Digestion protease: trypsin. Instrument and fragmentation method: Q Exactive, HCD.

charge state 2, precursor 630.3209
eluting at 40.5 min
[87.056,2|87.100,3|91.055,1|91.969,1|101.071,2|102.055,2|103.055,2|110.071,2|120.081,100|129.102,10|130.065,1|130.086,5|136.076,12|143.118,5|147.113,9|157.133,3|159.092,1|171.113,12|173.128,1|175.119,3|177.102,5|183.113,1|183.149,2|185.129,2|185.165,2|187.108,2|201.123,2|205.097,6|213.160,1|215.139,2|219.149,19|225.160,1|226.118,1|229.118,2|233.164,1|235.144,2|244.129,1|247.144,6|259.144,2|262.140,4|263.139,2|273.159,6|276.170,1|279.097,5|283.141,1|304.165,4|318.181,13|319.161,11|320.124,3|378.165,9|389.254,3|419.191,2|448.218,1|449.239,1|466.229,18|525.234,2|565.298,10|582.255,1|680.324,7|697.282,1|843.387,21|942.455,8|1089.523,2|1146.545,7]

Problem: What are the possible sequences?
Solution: IGFVYDVFGDK
Estimated confidence: 99%

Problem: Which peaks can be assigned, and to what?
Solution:
  147.113 y_1
  262.140 y_2
  319.161 y_3
  466.229 y_4
  565.298 y_5
  680.324 y_6
  843.387 y_7
  942.455 y_8
  1089.523 y_9
  1146.545 y_10
  171.113 b_2
  318.181 b_3
  129.102 y_1-18
  130.086 y_1-17
  244.129 y_2-18
  448.218 y_4-18
  143.118 a_2
  177.102 int(GF-28)
  205.097 int(GF)
  219.149 int(FV-28)
  235.144 int(VY-28)
  247.144 int(FV)
  263.139 int(VY)
  279.097 int(YD)
  304.165 int(GFV)
  320.124 int(FGD)
  378.165 int(VYD)
  419.191 int(DVFG)
  525.234 int(FVYD)
  120.081 immonium F
  136.076 immonium Y

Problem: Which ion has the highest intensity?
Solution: Assignment for m/z 120.081: immonium F, i.e. the immonium ion of phenylalanine.

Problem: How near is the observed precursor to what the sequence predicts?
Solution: The theoretical value, m/z 630.3190, yields a relative error of +3.1 ppm.

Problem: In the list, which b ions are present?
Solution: b2 and b3.

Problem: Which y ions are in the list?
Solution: y1, y2, y3, y4, y5, y6, y7, y8, y9 and y10.